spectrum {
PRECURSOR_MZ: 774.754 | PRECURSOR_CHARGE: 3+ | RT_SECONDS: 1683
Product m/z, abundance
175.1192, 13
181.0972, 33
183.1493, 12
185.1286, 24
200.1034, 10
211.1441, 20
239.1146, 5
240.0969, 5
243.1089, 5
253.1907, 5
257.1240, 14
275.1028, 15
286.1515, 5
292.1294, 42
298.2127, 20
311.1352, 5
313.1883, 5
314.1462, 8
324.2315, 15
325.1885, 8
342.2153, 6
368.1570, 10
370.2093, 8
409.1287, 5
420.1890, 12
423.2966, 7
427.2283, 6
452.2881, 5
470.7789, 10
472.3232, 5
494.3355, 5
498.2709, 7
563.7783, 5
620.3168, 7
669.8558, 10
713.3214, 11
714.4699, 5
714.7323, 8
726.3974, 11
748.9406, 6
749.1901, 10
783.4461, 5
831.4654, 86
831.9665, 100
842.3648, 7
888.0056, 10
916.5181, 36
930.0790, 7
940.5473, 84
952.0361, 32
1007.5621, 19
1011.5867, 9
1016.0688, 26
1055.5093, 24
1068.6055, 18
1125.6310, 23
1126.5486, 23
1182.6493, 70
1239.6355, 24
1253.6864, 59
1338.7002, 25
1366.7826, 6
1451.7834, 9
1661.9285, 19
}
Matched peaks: y1 = 175.1192; int LP-CO = 183.1493; int LA = 185.1286; int QA = 200.1034; int LP = 211.1441; int QQ = 257.1240; b2-NH3 = 275.1028; b2 = 292.1294; int QAGL = 370.2093; b3 = 420.1890; int PLIV = 423.2966; y11^2 = 563.7783; y12^2 = 620.3168; y13^2 = 669.8558; y7 = 713.3214; y14^2 = 726.3974; y16^2 = 831.4654; y16^2 iso1 = 831.9665; y8 = 842.3648; y17^2 = 888.0056; y18^2 = 916.5181; y19^2 = 952.0361; y20-NH3^2 = 1007.5621; y20^2 = 1016.0688; y10 = 1055.5093; y11 = 1126.5486; y12 = 1239.6355; y13 = 1338.7002; y14 = 1451.7834; y16 = 1661.9285
Ranking:
- YQQAGLPLIVLAGK(me2)EYGSGSSR (prob. 0.90)
Modifications: dimethylation on K14
Molecular formula: C104H168N28O32
Calculated mass: 2321.2379 Da
Share of listed intensity explained: 58%
Observed mass: 2321.240 Da
Residues the ladder does not order: Y1-Q2, P7-L8, G13-K14, Y16-S21

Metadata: This one is from Mus musculus. Recorded for this sample: strain: C57BL/6; material: liver; health: healthy adult male; extract: tryptic and Lys-C peptides; mix: light and heavy dimethyl-labelled liver digest 1:1. Digested with trypsin. MS instrument: Q Exactive.